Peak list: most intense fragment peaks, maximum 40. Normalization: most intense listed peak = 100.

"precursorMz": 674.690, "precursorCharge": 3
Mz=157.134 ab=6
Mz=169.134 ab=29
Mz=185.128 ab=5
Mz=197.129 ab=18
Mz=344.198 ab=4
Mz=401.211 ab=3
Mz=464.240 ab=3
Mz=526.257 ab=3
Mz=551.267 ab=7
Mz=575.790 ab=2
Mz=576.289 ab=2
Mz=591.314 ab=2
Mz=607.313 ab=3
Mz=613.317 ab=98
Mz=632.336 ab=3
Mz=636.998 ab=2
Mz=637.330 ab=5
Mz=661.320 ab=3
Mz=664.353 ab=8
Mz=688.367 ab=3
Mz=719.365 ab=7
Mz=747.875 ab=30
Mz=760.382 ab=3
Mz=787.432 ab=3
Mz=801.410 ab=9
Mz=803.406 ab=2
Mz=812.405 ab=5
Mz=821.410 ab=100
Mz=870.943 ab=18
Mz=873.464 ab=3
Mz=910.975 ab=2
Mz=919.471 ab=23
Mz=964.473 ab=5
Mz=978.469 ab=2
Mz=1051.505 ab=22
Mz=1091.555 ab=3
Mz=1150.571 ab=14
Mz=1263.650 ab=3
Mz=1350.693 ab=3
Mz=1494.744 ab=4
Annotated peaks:
  821.410 y15(2+)
  613.317 y17(3+)
  747.875 y14(2+)
  169.134 internal PV-CO
  919.471 y17(2+)
  1051.505 y9
  197.129 internal PV
  870.943 y16(2+)
  1150.571 y10
  801.410 y7
  664.353 y6
  719.365 y13(2+)
  551.267 y5
  157.134 a2
  964.473 y8
  812.405 y15-H2O(2+)
  185.128 b2
  344.198 internal PVF
  1494.744 y14
  526.257 y9(2+)
  401.211 y7(2+)
  1350.693 y12
  1263.650 y11
  632.336 y11(2+)
  464.240 y4
  576.289 y10(2+) M+1
  575.790 y10(2+)
  636.998 y18(3+)
Match: LAPVFGSSLVSYHLSSTEK (0.99)
Backbone bonds with an ion: 15 of 18 | Species: Ferrimicrobium acidiphilum | Measured neutral mass: 2021.048 Da | Order taken from the database: S16-K19

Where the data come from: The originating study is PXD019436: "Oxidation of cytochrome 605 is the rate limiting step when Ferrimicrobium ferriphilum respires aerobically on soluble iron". The sample comes from Ferrimicrobium acidiphilum DSM 19497. The study asks which respiratory proteins let the acidophilic actinobacterium Ferrimicrobium acidiphilum oxidise extracellular ferrous iron, combining in situ absorbance kinetics on intact cells with genomic and proteomic analysis. For the proteome, a single cell pellet was digested and fractionated offline into 12 fractions, each analysed by LC-MS/MS. Recorded for this sample: strain: DSM 19497; material: cells. Protease for the digest: trypsin. Mass spectrometer: Orbitrap Fusion. Fragmentation method: HCD.